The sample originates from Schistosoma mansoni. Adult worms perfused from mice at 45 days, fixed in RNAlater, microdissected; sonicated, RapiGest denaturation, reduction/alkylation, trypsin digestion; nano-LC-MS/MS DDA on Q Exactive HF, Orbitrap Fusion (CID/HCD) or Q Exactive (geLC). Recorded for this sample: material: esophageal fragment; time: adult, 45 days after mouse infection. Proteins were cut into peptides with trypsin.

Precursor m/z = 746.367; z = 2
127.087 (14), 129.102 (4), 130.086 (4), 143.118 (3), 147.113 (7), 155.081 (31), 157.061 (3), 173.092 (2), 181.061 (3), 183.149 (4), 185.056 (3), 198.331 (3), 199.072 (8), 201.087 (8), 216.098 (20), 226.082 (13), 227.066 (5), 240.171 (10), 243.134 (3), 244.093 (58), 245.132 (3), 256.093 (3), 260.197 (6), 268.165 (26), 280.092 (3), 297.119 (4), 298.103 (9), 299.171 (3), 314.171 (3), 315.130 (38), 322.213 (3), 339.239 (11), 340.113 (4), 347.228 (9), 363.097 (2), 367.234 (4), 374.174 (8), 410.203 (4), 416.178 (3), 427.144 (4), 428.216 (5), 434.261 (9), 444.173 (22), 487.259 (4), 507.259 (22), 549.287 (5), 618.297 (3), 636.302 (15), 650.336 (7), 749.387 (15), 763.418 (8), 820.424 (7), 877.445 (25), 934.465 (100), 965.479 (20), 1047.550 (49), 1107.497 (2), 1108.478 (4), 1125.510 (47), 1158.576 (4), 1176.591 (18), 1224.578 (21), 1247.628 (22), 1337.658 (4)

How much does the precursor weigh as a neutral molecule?
Taking the proton mass 1.00728 off the m/z and then multiplying by 2 gives 1490.719 Da.

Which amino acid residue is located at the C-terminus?
The residue is lysine (K).

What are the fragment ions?
147.11 [y1 +K], 260.20 [y2 +L], 347.23 [y3 +S], 434.26 [y4 +S], 549.29 [y5 +D], 650.34 [y6 +T], 763.42 [y7 +L], 965.48 [y9 +SD], 1125.51 [y10 +C(+57.02)], 1224.58 [y11 +V], 1337.66 [y12 +L], 155.08 [b2 +GP], 268.17 [b3 +L], 367.23 [b4 +V], 129.10 [y1-H2O], 130.09 [y1-NH3], 1107.50 [y10-H2O], 1108.48 [y10-NH3], 127.09 [a2], 240.17 [a3], 339.24 [a4], 363.10 [C(+57.02)SD internal]

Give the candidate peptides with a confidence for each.
GPLVC(+57.02)SDLTDSSLK
Assignment confidence: highly likely, 90%
Other candidates: none close
Probably mixed in: NEAEIGGALEC(+57.02)SLK (2+), giving 244.09 [b2], 315.13 [b3], 444.17 [b4], 507.26 [y4], 636.30 [y5], 749.39 [y6], 820.42 [y7], 877.45 [y8], 934.47 [y9], 1047.55 [y10], 1176.59 [y11], 1247.63 [y12]